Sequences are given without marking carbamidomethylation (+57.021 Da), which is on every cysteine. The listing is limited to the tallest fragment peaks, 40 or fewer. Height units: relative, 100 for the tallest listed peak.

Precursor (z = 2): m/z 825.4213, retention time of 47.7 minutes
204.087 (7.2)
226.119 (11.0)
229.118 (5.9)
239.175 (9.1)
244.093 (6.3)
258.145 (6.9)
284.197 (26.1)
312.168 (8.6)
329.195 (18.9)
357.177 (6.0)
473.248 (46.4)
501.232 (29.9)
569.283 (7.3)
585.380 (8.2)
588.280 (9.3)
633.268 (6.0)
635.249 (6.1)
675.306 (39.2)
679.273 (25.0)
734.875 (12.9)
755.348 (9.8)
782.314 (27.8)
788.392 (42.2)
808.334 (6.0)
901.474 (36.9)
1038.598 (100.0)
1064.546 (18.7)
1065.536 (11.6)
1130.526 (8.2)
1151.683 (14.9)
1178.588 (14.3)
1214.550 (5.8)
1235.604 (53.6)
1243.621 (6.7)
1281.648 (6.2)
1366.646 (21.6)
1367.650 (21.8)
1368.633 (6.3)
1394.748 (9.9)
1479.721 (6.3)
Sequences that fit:
1. VALMGNYLLSDGSPGR 0.99
PTMs: none
Theoretical neutral mass: 1648.8243 Da
Intensity explained: 51%
Backbone bonds with an ion: 11 of 15
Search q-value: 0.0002
Protein match: Ester hydrolase C11orf54 homolog (LOC113515733, A0ABM3MNE4)
Residues whose order the peaks leave open: V1-A2, G12-S13, P14-R16
Marked peaks:
y12	1235.604
y5	473.248
y8	788.392
y7	675.306
y9	901.474
b3	284.197
y13+i	1367.650
y13	1366.646
y3	329.195
y10	1064.546
y11	1178.588
y6	588.280
y3-NH3	312.168
b6-NH3	569.283
y14	1479.721

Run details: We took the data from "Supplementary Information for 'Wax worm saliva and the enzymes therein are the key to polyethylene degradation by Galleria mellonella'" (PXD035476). The sample was sourced from Galleria mellonella. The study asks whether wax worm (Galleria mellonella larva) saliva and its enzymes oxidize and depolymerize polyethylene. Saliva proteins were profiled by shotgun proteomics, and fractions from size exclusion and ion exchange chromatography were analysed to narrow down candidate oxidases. Saliva diluted in Tris-Cl/NaCl/DTT/glycerol buffer; tryptic peptides separated on Easy-nLC 1000 with PepMap C18 (15 cm), 60 min gradient; Q Exactive HF, data-dependent top-15 HCD, positive mode; Sequest/Proteome Discoverer search. Experimental condition: material: saliva; time: larva; medium: beeswax. Proteolysis: trypsin. The measurements were made on Q Exactive HF.